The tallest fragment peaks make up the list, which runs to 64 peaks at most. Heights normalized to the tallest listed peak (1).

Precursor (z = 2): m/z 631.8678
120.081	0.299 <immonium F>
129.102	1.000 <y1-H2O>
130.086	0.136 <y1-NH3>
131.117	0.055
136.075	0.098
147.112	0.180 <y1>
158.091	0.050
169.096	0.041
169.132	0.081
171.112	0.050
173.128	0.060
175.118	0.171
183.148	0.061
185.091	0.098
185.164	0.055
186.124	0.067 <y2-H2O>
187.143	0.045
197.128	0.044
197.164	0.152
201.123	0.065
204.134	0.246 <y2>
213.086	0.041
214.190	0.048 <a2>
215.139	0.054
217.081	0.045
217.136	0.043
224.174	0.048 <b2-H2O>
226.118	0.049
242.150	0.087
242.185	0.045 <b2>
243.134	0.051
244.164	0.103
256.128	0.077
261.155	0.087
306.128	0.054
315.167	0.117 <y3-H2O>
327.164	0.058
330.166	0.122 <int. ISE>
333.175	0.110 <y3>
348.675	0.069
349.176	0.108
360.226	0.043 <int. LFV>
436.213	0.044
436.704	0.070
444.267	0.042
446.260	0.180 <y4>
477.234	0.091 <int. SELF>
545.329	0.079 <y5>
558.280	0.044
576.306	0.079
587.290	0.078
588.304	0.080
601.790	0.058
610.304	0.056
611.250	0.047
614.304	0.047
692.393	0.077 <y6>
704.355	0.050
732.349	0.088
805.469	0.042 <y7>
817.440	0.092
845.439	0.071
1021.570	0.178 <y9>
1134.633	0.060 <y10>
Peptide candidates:
- KISELFVLEGK, probability 0.99
Mods: none
Calculated mass: 1261.7282 Da
Precursor mass error: -5.7 ppm
Observed mass: 1261.721 Da
Order not shown by the fragments: S3-E4

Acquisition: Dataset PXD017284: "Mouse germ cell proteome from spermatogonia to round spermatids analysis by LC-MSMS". Taxon: Mus musculus. Sample details: material: male germ cells; fraction: fraction 4. The proteins had been digested by trypsin. Instrument: Q Exactive HF; fragmentation: HCD.